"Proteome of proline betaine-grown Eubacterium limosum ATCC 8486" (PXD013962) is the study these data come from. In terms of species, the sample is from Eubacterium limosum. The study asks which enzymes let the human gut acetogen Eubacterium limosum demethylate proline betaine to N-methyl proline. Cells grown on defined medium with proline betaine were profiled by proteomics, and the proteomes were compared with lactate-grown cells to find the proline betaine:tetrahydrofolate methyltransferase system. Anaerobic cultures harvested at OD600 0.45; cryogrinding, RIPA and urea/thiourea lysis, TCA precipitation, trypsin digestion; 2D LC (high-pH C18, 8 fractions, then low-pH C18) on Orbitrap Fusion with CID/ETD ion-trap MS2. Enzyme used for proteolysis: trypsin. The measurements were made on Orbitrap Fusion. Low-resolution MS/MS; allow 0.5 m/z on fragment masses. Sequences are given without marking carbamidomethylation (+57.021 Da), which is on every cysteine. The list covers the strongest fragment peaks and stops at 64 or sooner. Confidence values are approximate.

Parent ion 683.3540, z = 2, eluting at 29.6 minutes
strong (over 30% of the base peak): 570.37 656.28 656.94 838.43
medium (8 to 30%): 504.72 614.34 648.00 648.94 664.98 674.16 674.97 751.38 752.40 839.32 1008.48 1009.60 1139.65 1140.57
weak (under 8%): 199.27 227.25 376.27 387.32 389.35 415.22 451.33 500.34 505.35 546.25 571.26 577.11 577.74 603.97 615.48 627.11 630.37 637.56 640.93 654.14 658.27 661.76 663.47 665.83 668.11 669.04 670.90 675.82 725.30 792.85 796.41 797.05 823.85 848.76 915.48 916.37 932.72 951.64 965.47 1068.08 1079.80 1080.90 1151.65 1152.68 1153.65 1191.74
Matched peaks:
451.33: y3+
614.34: y4+
751.38: y5+
376.27: y5++
838.43: y6+
951.64: y7+
1008.48: y8+
504.72: y8++
1139.65: y9+
570.37: y9++
227.25: b2+
415.22: b4+
915.48: b8+
1191.74: b10+
199.27: a2+
387.32: a4+
500.34: a5+
674.16: precursor-H2O++
839.32: y6+ 13C
1009.60: y8+ 13C
1140.57: y9+ 13C
Top hit: LIMGISHYFER (99%)
Precursor error: +1.7 ppm
Explained intensity: 48%
Backbone bonds with an ion: 8 of 10
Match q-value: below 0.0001
Measured neutral mass: 1364.693 Da
Order taken from the database: F9-E10